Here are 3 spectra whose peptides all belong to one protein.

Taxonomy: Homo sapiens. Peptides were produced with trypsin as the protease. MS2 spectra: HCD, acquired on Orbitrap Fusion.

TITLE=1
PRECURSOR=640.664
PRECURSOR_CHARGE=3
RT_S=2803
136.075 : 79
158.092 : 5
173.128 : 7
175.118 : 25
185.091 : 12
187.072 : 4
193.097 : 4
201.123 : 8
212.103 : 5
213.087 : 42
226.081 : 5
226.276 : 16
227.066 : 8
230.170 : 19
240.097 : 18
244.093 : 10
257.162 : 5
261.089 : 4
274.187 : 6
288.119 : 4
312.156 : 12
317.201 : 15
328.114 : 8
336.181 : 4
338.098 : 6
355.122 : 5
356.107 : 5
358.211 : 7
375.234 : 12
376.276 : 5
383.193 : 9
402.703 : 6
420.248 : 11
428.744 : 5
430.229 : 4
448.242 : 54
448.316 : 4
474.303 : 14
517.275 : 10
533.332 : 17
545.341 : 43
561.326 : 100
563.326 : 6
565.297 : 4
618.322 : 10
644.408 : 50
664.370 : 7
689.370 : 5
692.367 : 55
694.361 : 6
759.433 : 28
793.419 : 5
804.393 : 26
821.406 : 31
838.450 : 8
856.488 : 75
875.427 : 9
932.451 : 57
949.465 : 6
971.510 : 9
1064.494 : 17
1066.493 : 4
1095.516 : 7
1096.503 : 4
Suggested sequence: [+229.1629]-SMLMEQDPDVAVTVR (99%)
Fragment ions:
* 158.092 = y1-17
* 173.128 = int(VT-28)
* 175.118 = y1
* 185.091 = int(DP-28)
* 201.123 = int(VT)
* 213.087 = int(DP)
* 230.170 = tag ion
* 244.093 = int(QD)
* 257.162 = y2-17
* 261.089 = int(ME)
* 274.187 = y2
* 312.156 = int(PDV)
* 317.201 = b1
* 328.114 = int(DPD)
* 358.211 = y3-17
* 375.234 = y3
* 383.193 = int(PDVA)
* 420.248 = a2
* 428.744 = y8^2
* 430.229 = b2-18
* 448.242 = b2
* 474.303 = y4
* 533.332 = a3
* 545.341 = y5
* 561.326 = b3
* 644.408 = y6
* 664.370 = a4
* 692.367 = b4
* 759.433 = y7
* 821.406 = b5
* 856.488 = y8
* 949.465 = b6
* 971.510 = y9
* 1064.494 = b7

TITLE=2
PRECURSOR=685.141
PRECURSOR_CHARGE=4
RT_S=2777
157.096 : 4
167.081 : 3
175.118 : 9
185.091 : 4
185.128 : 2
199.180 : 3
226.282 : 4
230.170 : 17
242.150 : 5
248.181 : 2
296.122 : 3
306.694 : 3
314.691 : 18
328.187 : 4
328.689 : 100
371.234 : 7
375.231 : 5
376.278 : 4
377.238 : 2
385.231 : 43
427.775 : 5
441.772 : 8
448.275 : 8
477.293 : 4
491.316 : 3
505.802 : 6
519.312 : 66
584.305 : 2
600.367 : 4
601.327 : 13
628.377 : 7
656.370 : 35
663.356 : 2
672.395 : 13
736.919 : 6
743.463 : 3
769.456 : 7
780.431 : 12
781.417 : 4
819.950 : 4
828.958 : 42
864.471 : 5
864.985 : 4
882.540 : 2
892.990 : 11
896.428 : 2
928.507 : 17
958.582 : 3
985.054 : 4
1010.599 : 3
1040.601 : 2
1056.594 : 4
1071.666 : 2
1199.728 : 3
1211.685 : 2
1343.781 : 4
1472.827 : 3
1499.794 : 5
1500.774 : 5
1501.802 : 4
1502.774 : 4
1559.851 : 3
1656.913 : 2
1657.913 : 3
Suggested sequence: [+229.1629]-FAAHLIAGAPSEGSGALK[+229.1629]PELSR (99%)
Fragment ions:
* 157.096 = int(PS-28)
* 167.081 = int(PS-18)
* 175.118 = y1
* 185.091 = int(PS)
* 185.128 = int(IA)
* 230.170 = tag ion
* 242.150 = int(IAG)
* 328.689 = b4^2
* 375.231 = y3
* 377.238 = b1
* 385.231 = b5^2
* 441.772 = b6^2
* 448.275 = b2
* 477.293 = b7^2
* 491.316 = a3
* 505.802 = b8^2
* 519.312 = b3
* 584.305 = y5-17
* 600.367 = y9^2
* 601.327 = y5
* 628.377 = a4
* 656.370 = b4
* 672.395 = y11^2
* 736.919 = y12^2
* 769.456 = b5
* 780.431 = y13^2
* 819.950 = y14-18^2
* 828.958 = y14^2
* 864.471 = y15^2
* 882.540 = b6
* 892.990 = y16^2
* 928.507 = y17^2
* 958.582 = y6
* 985.054 = y18^2
* 1010.599 = b8
* 1071.666 = y7
* 1199.728 = y9
* 1343.781 = y11
* 1472.827 = y12
* 1559.851 = y13
* 1656.913 = y14
* 1657.913 = y14 13C

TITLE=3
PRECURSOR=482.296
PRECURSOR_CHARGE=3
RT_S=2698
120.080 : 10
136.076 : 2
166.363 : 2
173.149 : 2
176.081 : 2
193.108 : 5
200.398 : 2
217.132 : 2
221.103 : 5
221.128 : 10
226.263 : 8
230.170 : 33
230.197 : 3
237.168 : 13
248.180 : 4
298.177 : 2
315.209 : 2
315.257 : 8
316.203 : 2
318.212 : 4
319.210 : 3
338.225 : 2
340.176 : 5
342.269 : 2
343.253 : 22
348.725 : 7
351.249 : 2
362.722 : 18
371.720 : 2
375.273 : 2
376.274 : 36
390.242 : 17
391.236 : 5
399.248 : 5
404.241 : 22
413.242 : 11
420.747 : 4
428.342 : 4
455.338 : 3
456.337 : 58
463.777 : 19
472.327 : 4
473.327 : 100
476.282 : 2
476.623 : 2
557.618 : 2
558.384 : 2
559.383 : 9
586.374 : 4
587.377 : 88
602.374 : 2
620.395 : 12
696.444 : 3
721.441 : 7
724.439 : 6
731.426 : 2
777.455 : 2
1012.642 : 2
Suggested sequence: [+229.1629]-ILMHTFPK[+229.1629] (99%)
Fragment ions:
* 120.080 = immonium F
* 230.170 = tag ion
* 237.168 = y2^2
* 315.257 = a1
* 343.253 = b1
* 362.722 = b4^2
* 376.274 = y1
* 404.241 = b5-18^2
* 413.242 = b5^2
* 420.747 = y5-18^2
* 428.342 = a2
* 456.337 = b2
* 473.327 = y2
* 476.623 = p-17^3
* 559.383 = a3
* 587.377 = b3
* 620.395 = y3
* 696.444 = a4
* 721.441 = y4
* 724.439 = b4

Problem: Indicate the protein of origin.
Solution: Nucleolar complex protein 3 homolog (NOC3L, Q8WTT2).

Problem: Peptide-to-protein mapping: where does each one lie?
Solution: SMLMEQDPDVAVTVR (241-255), ILMHTFPK (651-658), FAAHLIAGAPSEGSGALKPELSR (707-729).

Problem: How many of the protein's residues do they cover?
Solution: Residue count: 46 covered of 800 total (6%).